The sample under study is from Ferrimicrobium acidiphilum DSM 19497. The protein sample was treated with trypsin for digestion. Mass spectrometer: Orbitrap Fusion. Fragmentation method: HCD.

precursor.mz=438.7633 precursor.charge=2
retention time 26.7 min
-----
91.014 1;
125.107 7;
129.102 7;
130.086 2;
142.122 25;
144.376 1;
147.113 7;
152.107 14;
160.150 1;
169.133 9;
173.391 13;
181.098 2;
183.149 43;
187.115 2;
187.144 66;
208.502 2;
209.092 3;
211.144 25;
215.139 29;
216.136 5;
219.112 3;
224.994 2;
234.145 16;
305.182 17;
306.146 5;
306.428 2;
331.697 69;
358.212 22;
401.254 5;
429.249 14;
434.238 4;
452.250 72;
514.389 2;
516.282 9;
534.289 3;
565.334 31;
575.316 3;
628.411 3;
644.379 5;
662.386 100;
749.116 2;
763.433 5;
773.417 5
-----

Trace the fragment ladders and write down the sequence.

With m/z 438.7633 and charge 2+, the precursor has a neutral mass of 875.512 Da.

Stepping through the y ions from the C-terminus, beginning from water plus a proton (19.018):
y1 147.113: +128.095 = K
y2 234.145: +87.032 = S
y3 305.182: +71.037 = A
y4 452.250: +147.068 = F
y5 565.334: +113.084 = L/I
y6 662.386: +97.052 = P
y7 763.433: +101.047 = T
Between the last y ion and the whole peptide (MH+): 113.09 = L/I

This spectrum was matched to LTPIFASK, which has a computed mass of 875.512 Da. Note that the steps do not separate L from I.

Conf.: 99%
Explained peaks:
- 129.102: y1-18
- 130.086: y1-17
- 147.113: y1
- 183.149: internal-PI-28
- 187.144: a2
- 211.144: internal-PI
- 215.139: b2
- 216.136: y2-18
- 219.112: internal-FA
- 234.145: y2
- 305.182: y3
- 306.146: internal-FAS
- 331.697: y6(2+)
- 358.212: internal-PIF
- 429.249: internal-PIFA
- 434.238: y4-18
- 452.250: y4
- 516.282: internal-PIFAS
- 565.334: y5
- 644.379: y6-18
- 662.386: y6
- 763.433: y7